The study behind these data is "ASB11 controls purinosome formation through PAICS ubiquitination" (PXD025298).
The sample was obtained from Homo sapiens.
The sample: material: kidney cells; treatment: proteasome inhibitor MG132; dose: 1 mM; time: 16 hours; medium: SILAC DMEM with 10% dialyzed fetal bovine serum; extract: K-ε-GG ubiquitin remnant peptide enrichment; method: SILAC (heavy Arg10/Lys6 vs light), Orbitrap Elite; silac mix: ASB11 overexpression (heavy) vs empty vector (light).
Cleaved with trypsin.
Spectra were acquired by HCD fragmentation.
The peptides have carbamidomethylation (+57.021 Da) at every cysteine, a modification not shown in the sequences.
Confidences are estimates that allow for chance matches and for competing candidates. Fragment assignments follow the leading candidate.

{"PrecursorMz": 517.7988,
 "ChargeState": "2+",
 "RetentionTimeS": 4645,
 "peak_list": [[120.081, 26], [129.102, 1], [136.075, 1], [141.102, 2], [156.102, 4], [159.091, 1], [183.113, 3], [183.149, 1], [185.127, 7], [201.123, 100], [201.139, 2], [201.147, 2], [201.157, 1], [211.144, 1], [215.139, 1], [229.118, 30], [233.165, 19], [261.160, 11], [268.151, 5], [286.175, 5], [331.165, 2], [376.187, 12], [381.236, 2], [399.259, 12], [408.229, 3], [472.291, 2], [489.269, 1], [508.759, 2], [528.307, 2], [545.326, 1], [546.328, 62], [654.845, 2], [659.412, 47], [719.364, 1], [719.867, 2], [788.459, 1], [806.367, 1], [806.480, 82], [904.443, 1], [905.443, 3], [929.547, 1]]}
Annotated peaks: 185.127 y1; 286.175 y2; 399.259 y3; 546.328 y4; 659.412 y5; 806.480 y6; 229.118 b2; 376.187 b3; 489.269 b4; 201.123 a2; 215.139 IT internal; 233.165 IF-CO internal; 261.160 IF internal; 408.229 FLF internal; 120.081 Imm-F
Best hit: DIFLFITR[Label:13C(6)15N(4)] 0.99
PTMs: a heavy SILAC label on R8
Formula: C44[13C]6H77N7[15N]4O12
Precursor mass error: -0.5 ppm
Explained intensity: 90%
Bond coverage: 6 of 7
From protein: Sister chromatid cohesion protein PDS5 homolog A (PDS5A, Q29RF7)
Position in protein: 115-122
Species: Homo sapiens
Observed mass: 1033.583 Da
Order not shown by the fragments: D1-I2